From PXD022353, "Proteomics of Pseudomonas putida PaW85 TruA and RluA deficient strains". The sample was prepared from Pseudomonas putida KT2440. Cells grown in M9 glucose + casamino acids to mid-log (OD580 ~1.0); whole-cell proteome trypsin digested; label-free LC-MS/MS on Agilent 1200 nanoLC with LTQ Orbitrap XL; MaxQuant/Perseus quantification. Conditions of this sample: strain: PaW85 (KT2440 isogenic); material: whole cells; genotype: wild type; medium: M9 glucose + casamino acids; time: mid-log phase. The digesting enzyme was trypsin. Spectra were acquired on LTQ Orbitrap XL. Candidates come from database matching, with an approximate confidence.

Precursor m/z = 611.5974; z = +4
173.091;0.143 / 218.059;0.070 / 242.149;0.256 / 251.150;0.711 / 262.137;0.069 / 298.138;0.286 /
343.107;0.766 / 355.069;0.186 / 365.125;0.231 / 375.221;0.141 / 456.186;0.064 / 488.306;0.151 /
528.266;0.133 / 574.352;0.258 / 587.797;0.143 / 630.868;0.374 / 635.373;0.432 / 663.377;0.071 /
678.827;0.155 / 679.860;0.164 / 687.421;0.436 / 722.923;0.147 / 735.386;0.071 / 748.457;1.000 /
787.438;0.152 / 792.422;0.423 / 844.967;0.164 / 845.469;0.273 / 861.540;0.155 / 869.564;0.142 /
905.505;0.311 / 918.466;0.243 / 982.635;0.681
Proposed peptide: LHVEAPYHLNLALGDLLAKVEK [60%]
Ions assigned:
251.15	b2
375.22	y3
574.35	y5
587.80	b10²⁺
679.86	b12²⁺
Further peaks fit a co-eluting peptide: EAC[Carbamidomethyl]ILFLLDK [z=2] - y2 262.14, y4 488.31, y5 635.37, y6 748.46, y7 861.54